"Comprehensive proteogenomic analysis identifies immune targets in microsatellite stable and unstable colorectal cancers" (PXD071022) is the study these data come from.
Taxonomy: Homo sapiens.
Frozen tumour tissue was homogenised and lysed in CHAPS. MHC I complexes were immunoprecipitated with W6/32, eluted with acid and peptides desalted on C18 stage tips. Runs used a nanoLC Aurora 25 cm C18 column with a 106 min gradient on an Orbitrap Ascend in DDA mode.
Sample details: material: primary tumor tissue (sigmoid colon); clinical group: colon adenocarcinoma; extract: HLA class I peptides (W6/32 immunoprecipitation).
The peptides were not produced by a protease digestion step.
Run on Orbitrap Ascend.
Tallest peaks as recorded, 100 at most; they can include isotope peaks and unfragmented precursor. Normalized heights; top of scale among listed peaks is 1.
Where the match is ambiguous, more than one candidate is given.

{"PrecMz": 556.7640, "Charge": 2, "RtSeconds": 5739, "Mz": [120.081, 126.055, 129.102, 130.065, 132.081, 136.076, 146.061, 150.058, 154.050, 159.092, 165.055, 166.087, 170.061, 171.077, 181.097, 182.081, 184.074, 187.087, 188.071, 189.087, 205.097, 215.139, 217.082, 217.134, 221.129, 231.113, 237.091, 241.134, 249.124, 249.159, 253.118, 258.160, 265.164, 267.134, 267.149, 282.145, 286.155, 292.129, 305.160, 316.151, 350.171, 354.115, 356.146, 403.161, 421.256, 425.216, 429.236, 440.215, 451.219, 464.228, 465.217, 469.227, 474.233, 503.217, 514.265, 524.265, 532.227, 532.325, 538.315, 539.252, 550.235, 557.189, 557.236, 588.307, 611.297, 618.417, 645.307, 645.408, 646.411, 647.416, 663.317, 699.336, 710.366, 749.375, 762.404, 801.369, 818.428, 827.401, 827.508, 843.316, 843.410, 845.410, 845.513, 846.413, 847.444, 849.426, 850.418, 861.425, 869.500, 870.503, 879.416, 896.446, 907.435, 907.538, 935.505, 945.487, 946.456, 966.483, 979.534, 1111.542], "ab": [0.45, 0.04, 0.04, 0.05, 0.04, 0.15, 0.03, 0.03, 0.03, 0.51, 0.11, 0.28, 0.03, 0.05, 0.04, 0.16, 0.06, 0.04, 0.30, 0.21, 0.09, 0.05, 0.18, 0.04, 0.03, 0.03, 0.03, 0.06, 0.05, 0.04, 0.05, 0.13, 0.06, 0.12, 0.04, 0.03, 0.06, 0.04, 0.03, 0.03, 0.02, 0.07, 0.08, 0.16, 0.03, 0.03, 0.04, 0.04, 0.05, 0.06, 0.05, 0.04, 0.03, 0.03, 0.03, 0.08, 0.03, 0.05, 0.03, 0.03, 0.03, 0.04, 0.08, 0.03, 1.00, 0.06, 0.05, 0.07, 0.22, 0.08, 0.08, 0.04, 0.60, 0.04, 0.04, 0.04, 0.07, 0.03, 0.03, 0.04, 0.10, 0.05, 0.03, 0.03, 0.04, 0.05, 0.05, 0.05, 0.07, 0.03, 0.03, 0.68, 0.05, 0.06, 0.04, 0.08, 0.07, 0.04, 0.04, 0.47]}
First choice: SEWVSCVRF (0.99)
Mods: none
Monoisotopic mass: 1111.5121 Da
Intensity explained: 47%
Bond coverage: 6 of 8
Protein: Small ribosomal subunit protein RACK1 (RACK1, P63244)
Species: Homo sapiens
Neutral mass: 1111.513 Da
Order not fixed by the main ion series: S1-E2, V7-R8
Fragment matches:
- 120.08: immonium F
- 159.09: immonium W
- 166.09: y1
- 189.09: a2
- 217.08: b2
- 258.16: int. WV-CO
- 286.16: int. WV
- 305.16: y2-NH3
- 403.16: b3
- 421.26: y3
- 440.22: y7-NH3++
- 465.22: b8-H2O++
- 524.27: y4
- 611.30: y5
- 710.37: y6
- 879.42: y7-NH3
- 896.45: y7